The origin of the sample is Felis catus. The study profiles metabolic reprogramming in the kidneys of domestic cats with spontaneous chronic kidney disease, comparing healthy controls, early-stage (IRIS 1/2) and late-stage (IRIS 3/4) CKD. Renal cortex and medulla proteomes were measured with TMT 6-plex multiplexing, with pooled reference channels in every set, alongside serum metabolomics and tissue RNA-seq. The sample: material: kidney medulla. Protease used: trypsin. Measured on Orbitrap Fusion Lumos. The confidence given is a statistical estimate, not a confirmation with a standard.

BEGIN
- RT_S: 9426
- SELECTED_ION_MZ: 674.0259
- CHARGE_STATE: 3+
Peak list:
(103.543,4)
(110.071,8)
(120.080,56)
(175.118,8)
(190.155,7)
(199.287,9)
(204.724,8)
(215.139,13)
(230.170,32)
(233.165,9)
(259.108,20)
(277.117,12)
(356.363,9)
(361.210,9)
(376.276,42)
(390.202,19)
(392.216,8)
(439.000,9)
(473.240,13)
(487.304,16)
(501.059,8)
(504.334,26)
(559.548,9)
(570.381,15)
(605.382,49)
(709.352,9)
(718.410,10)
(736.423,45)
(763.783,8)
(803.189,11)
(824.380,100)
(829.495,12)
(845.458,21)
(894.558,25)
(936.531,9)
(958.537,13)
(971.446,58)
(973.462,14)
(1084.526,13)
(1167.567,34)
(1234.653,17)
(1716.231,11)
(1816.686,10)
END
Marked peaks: {"y1": 376.28, "y2": 504.33, "y3": 605.38, "y4": 736.42, "y6": 936.53, "b1": 361.21, "b4": 709.35, "b5": 824.38, "b6": 971.45, "b7": 1084.53, "y2-NH3": 487.30, "y4-H2O": 718.41, "b8-H2O": 1167.57, "int. LT": 215.14, "immonium F": 120.08, "tag ion": 230.17}
Peptide matches:
* (tmt)-MNFSDFLTVMTQK(tmt) - 0.99
Modified residues: a TMT 6/10/11-plex tag on the N-terminus and a TMT 6/10/11-plex tag on K13
Precursor mass error: -0.8 ppm
Share of listed intensity explained: 62%
Backbone bonds with an ion: 9 of 12
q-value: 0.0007